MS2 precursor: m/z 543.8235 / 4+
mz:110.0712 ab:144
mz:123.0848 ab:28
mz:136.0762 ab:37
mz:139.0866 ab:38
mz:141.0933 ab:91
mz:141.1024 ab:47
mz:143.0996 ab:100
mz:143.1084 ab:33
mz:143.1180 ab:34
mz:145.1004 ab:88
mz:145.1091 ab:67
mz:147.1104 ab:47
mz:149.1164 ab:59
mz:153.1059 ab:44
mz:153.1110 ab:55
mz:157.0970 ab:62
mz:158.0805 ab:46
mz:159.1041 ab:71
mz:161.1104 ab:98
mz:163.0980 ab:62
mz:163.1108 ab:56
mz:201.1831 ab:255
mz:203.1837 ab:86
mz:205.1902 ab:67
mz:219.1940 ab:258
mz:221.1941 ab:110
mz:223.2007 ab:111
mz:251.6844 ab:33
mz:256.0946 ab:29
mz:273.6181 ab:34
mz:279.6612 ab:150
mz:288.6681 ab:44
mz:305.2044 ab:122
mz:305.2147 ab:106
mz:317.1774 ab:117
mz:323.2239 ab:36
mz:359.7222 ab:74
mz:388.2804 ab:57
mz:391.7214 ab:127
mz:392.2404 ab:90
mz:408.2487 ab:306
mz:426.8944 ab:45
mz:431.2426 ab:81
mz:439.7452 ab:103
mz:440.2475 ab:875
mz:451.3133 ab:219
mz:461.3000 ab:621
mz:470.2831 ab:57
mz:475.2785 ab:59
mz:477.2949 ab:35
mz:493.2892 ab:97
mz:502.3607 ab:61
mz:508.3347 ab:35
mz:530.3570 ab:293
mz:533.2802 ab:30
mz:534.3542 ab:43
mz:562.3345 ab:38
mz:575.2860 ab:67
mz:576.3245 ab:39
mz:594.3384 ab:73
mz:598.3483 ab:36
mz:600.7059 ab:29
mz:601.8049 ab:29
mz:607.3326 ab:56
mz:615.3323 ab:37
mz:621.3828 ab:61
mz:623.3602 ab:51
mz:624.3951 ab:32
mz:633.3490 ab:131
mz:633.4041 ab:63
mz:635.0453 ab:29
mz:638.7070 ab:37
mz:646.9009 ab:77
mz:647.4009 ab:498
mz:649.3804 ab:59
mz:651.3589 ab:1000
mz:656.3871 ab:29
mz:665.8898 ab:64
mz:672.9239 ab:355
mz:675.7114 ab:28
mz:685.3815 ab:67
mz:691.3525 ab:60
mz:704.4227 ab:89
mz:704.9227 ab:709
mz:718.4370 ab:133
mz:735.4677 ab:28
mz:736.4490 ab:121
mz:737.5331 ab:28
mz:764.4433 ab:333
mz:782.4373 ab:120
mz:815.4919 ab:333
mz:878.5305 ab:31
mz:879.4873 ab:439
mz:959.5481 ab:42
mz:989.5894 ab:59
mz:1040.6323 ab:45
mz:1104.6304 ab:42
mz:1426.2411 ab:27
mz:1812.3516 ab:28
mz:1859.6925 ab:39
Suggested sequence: (+304.21)-STTGLPK(+304.21)PPSM(+15.99)K(+304.21)
Confidence in the match: 0.99
Chemical formula: C75[13C]21H166N23[15N]3O27S
Calculated monoisotopic mass: 2171.2752 Da
Precursor error: -4.7 ppm
Explained intensity: 59%
Cleavages seen: 10 of 11
What each peak is: whole tag 305.2147 | y4-CH4SO++ 359.7222 | y4++ 391.7214 | b1 392.2404 | y5-CH4SO++ 408.2487 | y5-H2O++ 431.2426 | y5++ 440.2475 | y1 451.3133 | y7+++ 470.2831 | b2-H2O 475.2785 | b2 493.2892 | internal PK(+304.21)-CO 502.3607 | internal PK(+304.21) 530.3570 | y2-CH4SO 534.3542 | b3-H2O 576.3245 | b3 594.3384 | y2 598.3483 | y3-CH4SO 621.3828 | a4 623.3602 | b4-H2O 633.3490 | b7++ 647.4009 | b4 651.3589 | y7-CH4SO++ 672.9239 | y3 685.3815 | y7++ 704.9227 | y4-CH4SO 718.4370 | a5 736.4490 | b5 764.4433 | y4 782.4373 | y5-CH4SO 815.4919 | y5 879.4873

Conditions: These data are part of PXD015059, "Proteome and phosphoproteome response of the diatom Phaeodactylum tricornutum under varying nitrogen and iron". Source species: Phaeodactylum tricornutum. Note that the instrument was LTQ Orbitrap Velos.